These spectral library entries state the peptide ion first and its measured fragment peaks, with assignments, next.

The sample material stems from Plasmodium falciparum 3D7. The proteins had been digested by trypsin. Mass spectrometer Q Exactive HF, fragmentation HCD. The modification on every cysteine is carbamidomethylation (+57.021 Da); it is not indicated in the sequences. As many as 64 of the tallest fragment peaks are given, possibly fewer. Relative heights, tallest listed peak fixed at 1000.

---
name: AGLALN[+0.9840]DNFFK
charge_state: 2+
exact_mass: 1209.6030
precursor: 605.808
mz: [84.081, 86.097, 110.072, 112.718, 120.081, 127.830, 129.103, 130.086, 136.076, 143.118, 147.113, 150.261, 157.133, 175.119, 185.128, 185.166, 197.128, 201.124, 242.149, 294.182, 313.187, 324.905, 345.102, 499.729, 555.291, 670.319, 748.834, 785.354, 815.380, 898.429, 969.468]
rel_int: [130, 1000, 73, 41, 145, 41, 77, 50, 112, 61, 111, 41, 109, 47, 86, 46, 66, 182, 354, 81, 83, 50, 51, 46, 58, 93, 121, 233, 52, 136, 136]
ion: ["imm. K-17", "imm. L/I", null, null, "imm. F", null, "y1-18", "y1-17", null, null, "y1", null, "int. LA-28", null, "int. LA", null, null, null, "b3", "y2", "b4", null, "int. N[+0.9840]DN", null, "y4", "y5", null, "y6", null, "y7", "y8"]
ID confidence: high